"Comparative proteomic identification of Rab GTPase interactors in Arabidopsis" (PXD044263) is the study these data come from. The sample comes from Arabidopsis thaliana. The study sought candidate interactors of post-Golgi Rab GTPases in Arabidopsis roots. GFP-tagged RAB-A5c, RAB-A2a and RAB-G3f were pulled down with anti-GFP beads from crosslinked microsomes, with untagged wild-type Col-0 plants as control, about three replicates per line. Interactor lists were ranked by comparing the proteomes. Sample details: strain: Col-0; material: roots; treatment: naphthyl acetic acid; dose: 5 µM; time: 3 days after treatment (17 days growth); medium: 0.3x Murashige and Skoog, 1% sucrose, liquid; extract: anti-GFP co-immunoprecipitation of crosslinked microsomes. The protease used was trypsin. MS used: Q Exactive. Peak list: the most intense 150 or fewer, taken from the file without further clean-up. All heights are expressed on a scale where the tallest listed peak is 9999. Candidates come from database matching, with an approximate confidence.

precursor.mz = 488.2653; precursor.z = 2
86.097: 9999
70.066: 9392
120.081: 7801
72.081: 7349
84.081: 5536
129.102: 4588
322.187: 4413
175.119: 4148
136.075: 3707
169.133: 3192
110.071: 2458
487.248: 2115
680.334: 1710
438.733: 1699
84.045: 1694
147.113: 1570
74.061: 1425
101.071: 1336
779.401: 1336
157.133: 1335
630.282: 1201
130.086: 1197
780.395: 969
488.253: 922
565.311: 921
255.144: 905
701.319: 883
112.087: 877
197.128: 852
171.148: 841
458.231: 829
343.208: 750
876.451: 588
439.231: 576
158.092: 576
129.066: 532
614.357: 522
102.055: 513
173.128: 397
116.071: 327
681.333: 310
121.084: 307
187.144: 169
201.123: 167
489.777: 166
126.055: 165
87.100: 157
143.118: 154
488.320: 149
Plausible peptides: {"VPVDKDFR": "secure"}
Chemical formula: C44H70N12O13
Error: -2.5 ppm
Share of listed intensity explained: 55%
Annotation:
m/z 70.066: imm(P)
m/z 72.081: imm(V)
m/z 84.081: imm(K-NH3)
m/z 112.087: imm(R-NH3)
m/z 120.081: imm(F)
m/z 121.084: imm(F) iso1
m/z 158.092: y1-NH3+
m/z 169.133: a2+
m/z 175.119: y1+
m/z 197.128: b2+
m/z 322.187: y2+
m/z 438.733: y7++
m/z 439.231: y7++ iso1
m/z 565.311: y4+
m/z 680.334: y5+
m/z 681.333: y5+ iso1
m/z 779.401: y6+
m/z 876.451: y7+